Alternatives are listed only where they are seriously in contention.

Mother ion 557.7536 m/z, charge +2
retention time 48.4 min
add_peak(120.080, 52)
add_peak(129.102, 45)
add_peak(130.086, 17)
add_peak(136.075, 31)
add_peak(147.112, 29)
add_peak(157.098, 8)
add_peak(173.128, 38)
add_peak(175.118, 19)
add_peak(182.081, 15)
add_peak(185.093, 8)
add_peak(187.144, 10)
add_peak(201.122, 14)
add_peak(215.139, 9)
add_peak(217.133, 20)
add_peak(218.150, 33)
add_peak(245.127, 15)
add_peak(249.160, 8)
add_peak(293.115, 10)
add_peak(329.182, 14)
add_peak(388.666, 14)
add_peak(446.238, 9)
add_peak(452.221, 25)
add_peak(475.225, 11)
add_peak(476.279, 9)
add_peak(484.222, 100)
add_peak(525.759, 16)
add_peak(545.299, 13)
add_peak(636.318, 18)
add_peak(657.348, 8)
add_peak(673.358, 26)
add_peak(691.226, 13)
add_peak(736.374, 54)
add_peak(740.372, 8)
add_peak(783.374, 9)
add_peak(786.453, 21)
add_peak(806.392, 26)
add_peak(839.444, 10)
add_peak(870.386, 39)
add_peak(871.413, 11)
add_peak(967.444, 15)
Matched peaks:
- y1, 147.112
- y2, 218.150
- y6, 636.318
- y8, 870.386
- y9, 967.444
- y9^2, 484.222
- b2, 245.127
- y1-H2O, 129.102
- y1-NH3, 130.086
- y2-NH3, 201.122
- y3-H2O, 329.182
- y8-CH4SO, 806.392
- y9-CH4SO^2, 452.221
- a2, 217.133
- prec-CH4SO^2, 525.759
- internal PS-CO, 157.098
- internal PS, 185.093
- F immonium, 120.080
What it could be:
1. FPSM[+15.9949]STTEAK (confident, 99%)
Modifications: oxidation on M4; Molecular formula: C47H75N11O18S; Error: -7.7 ppm; Intensity explained: 58%; Bond coverage: 5 of 9; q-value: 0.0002; Observed mass: 1113.493 Da; Residues whose order the peaks leave open: S3-M4, S5-E8

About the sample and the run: Sample origin: Cricetulus griseus. The study asks how lowering culture temperature changes the proteome of a monoclonal antibody-producing CHO-K1 cell line. Shake-flask cultures were grown at 37 °C, and after 48 h some flasks were shifted to 31 °C while the others stayed at 37 °C. Cells were sampled for label-free LC-MS/MS proteomics. Sample details: strain: CHO-K1 (monoclonal antibody producing); material: cells; medium: SFM-II; treatment: temperature shift to 31 °C. Proteins were subjected to digestion with trypsin. These are HCD spectra acquired on Orbitrap Eclipse.